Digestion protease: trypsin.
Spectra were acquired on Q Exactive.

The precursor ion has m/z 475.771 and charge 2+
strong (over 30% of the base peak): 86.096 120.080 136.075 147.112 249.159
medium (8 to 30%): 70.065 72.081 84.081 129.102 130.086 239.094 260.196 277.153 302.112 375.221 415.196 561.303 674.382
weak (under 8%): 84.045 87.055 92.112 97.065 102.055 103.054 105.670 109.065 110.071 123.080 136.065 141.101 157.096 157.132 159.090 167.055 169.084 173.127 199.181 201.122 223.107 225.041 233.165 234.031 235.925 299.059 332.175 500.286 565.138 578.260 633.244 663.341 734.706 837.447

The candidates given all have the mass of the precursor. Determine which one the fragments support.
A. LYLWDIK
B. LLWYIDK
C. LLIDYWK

Option A. For the b and y ions, the match counts are 7 for A, 3 for B and 2 for C.

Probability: 99%
Peak identities: 84.081: imm(K-17), 86.096: imm(L/I), 129.102: y1-18, 130.086: y1-17, 136.075: imm(Y), 147.112: y1, 159.090: imm(W), 249.159: a2, 260.196: y2, 277.153: b2, 302.112: int. WD, 375.221: y3, 415.196: int. LWD, 561.303: y4, 578.260: int. YLWD, 674.382: y5, 837.447: y6